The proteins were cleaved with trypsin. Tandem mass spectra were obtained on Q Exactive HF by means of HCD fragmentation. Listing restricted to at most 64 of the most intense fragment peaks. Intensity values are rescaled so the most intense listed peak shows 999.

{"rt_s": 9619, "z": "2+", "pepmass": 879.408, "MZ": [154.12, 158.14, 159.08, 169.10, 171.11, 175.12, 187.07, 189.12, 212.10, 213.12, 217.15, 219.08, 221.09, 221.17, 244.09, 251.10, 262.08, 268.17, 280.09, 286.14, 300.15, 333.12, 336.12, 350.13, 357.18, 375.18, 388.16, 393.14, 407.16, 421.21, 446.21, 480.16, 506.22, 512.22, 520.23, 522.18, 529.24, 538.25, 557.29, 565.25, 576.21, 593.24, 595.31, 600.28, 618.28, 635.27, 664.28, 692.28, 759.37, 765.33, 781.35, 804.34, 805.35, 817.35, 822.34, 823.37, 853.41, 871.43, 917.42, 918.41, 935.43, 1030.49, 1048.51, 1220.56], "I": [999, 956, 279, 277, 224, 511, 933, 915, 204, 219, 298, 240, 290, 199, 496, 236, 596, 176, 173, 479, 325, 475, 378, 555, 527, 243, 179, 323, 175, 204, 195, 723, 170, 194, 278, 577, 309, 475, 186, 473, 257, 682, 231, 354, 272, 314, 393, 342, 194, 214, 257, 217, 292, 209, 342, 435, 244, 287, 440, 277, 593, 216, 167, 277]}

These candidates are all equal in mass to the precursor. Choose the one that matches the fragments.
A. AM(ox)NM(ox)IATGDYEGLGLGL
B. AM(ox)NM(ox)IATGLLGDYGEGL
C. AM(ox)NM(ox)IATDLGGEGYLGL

B
In terms of matched b and y ions, the counts are 8 for A, 13 for B and 7 for C.

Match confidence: 99%
Ion assignments:
| m/z | ion |
|---|---|
| 171.11 | y2-H2O |
| 189.12 | y2 |
| 219.08 | b2 |
| 244.09 | int(GEG) |
| 286.14 | int(LGD) |
| 300.15 | y3-H2O |
| 333.12 | b3 |
| 336.12 | int(GDY) |
| 350.13 | int(YGE) |
| 357.18 | y4-H2O |
| 393.14 | int(GDYG) |
| 407.16 | int(YGEG) |
| 446.21 | int(NM(ox)IA) |
| 480.16 | b4 |
| 520.23 | y5-H2O |
| 529.24 | b5-CH4SO |
| 538.25 | y5 |
| 565.25 | a5 |
| 576.21 | b5-NH3 |
| 593.24 | b5 |
| 600.28 | b6-CH4SO |
| 635.27 | y6-H2O |
| 664.28 | b6 |
| 692.28 | y7-H2O |
| 765.33 | b7 |
| 804.34 | b8-H2O |
| 822.34 | b8 |
| 823.37 | y8 |
| 871.43 | b9-CH4SO |
| 917.42 | b9-H2O |
| 918.41 | b9-NH3 |
| 935.43 | b9 |
| 1030.49 | b10-H2O |
| 1048.51 | b10 |
| 1220.56 | b12 |